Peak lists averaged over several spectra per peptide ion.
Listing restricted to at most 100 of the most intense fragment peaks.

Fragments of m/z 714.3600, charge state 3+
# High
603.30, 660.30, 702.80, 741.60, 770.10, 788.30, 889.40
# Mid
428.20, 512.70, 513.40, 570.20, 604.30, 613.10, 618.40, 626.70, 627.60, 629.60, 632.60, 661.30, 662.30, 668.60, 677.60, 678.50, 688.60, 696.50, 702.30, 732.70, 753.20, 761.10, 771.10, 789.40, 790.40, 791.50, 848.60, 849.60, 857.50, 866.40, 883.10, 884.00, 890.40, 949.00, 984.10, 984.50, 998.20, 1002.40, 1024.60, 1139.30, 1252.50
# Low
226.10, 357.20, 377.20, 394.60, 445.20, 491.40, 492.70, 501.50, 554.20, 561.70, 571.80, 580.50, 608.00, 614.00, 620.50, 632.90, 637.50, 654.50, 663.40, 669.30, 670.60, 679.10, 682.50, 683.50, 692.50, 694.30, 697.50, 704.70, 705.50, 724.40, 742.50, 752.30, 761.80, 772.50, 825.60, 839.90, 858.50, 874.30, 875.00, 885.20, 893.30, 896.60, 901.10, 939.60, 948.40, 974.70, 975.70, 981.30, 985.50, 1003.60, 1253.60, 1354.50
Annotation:
  377.20 y3 +MAR
  603.30 y5 +PE
  660.30 y6 +G
  788.30 y7 +Q
  889.40 y8 +T
  1002.40 y9 +L
  857.50 y16^2+
  357.20 b3 +IDK
  428.20 b4 +A
  866.40 b8
  626.70 b12^2+
  677.60 b13^2+ +T
  741.60 b14^2+ +Q
  770.10 b15^2+ +G
  984.10 b19^2+
  848.60 y16-H2O^2+
  884.00 y17-H2O^2+
  668.60 b13-H2O^2+
  732.70 b14-H2O^2+ or b14-NH3^2+
  604.30 y5 iso1
  661.30 y6 iso1
  789.40 y7 iso1
  890.40 y8 iso1
  1003.60 y9 iso1
What it could be:
1. IDKAPQNVDSALTQGPEMAR (0.99)
PTMs: none
Calculated mass: 2140.0583 Da

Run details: The sample analysed here came from Escherichia coli. The method of fragmentation was CID. MS2 resolution: low (0.5 m/z tolerance).